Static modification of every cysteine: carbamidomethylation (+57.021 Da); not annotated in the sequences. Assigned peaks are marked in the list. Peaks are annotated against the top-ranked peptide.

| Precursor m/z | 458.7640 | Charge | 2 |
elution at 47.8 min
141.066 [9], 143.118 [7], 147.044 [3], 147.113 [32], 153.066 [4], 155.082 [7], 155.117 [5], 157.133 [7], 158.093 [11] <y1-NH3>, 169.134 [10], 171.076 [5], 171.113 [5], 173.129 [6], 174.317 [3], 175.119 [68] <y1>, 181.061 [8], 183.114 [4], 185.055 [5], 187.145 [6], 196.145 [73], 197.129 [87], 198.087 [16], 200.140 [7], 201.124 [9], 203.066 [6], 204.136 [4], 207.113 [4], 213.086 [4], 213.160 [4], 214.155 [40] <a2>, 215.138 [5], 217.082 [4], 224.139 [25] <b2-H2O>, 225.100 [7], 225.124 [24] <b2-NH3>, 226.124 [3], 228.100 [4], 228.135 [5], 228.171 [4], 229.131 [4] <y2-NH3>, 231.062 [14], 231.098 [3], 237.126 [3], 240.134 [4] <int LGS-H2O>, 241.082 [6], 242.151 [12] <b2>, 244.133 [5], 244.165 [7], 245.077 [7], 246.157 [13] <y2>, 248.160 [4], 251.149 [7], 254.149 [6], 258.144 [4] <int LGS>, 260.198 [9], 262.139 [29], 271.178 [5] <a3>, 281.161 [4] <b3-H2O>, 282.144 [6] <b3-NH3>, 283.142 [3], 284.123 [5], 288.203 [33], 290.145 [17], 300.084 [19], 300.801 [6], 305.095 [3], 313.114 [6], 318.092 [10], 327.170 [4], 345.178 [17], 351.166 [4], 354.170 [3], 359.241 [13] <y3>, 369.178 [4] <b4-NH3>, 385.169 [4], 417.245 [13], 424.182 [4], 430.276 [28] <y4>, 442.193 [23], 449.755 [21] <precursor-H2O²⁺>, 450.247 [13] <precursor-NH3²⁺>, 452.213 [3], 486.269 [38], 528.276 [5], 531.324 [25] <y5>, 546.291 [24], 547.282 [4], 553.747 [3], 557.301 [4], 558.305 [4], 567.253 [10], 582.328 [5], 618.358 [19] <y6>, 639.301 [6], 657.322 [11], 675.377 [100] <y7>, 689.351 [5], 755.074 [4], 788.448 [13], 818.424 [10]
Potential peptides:
#1 QLGSTALAR, 0.99
PTMs: none
Molecular formula: C38H69N13O13
Explained intensity: 36%
Bond coverage: 7 of 8
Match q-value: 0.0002
Precursor neutral mass: 915.513 Da
Order not shown by the fragments: Q1-L2

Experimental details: Derived from Rattus norvegicus. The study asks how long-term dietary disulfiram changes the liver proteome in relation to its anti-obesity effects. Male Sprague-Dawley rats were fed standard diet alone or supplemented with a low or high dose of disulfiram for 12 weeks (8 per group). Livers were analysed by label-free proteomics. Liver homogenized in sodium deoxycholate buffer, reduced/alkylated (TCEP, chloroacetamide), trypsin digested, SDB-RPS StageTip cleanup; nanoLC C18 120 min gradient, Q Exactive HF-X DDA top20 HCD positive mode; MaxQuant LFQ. Recorded for this sample: strain: Sprague-Dawley; material: liver; treatment: none (standard diet alone); dose: 0 mg/kg body weight; medium: standard diet; time: 12 weeks. Protease used: trypsin. Which fragmentation method? HCD.